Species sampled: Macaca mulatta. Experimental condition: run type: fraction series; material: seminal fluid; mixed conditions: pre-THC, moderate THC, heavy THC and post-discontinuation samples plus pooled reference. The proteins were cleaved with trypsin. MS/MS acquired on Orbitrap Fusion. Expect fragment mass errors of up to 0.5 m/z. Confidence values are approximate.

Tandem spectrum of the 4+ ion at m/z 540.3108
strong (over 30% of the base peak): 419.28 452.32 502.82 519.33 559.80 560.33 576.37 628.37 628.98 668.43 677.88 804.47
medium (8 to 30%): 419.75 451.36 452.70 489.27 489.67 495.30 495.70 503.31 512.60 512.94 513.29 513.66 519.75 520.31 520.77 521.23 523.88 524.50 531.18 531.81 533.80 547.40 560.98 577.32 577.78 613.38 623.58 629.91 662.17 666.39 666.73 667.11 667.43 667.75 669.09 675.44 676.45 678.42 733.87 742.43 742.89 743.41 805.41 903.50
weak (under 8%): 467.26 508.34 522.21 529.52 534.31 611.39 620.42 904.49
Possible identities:
#1 [+304.2071]-VDGVEVHNAQTK[+304.2071]PR, 99%
Mods: a TMTpro tag on the N-terminus and a TMTpro tag on K12 | Molecular formula: C81[13C]14H158N24[15N]4O28 | Precursor error: -0.5 ppm | Explained intensity: 45% | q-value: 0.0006 | Precursor neutral mass: 2157.214 Da | Peptide ends: one end was not made by the enzyme | Stretches of unproven order: V1-D2, Q10-R14
Annotation:
y5++: 467.26
y6++: 502.82
y7++: 559.80
y8++: 628.37
y8+++: 419.28
y10++: 742.43
b2: 519.33
b3: 576.37
b4: 675.44
b5: 804.47
b6: 903.50
b7++: 520.77
b8++: 577.78
b9++: 613.38
y9+++ or b6++: 452.32
b3 isotope: 577.32
b4 isotope: 676.45
b5 isotope: 805.41
b6 isotope: 904.49